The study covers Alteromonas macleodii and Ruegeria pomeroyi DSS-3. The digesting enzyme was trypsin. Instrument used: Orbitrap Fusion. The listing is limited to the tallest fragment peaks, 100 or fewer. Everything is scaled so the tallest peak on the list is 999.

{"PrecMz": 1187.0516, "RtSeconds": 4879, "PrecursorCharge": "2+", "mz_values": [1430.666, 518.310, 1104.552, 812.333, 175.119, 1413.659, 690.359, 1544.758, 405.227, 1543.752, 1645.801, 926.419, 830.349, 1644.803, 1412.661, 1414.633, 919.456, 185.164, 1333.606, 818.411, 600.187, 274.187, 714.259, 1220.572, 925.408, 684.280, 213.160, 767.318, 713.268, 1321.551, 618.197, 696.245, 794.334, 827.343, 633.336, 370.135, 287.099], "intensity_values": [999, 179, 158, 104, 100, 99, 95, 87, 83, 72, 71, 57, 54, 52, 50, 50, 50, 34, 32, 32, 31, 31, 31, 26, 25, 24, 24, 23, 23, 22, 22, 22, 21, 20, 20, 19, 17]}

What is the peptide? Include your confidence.
IVDDDGNTLPNDGQTQGDLMVR 99%

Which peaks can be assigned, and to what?
y13 1430.67, y4 518.31, y10 1104.55, b8-H2O 812.33, y1 175.12, y13-NH3 1413.66, y6 690.36, y14 isotope 1544.76, y3 405.23, y14 1543.75, y15 isotope 1645.80, b9-NH3 926.42, b8 830.35, y15 1644.80, y13-H2O 1412.66, y8 919.46, a2 185.16, y12 1333.61, y7 818.41, y2 274.19, b2 213.16, y5 633.34, int(DGN) 287.10

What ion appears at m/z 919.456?
The peak at m/z 919.456 is y8: the last 8 residues (TQGDLMVR), charge 1+.

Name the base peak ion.
m/z 1430.666 represents y13, namely the last 13 residues (PNDGQTQGDLMVR), charge 1+.

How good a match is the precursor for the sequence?
Expected m/z 1187.0530; deviation -1.2 ppm.

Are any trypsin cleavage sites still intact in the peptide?
Count: 0.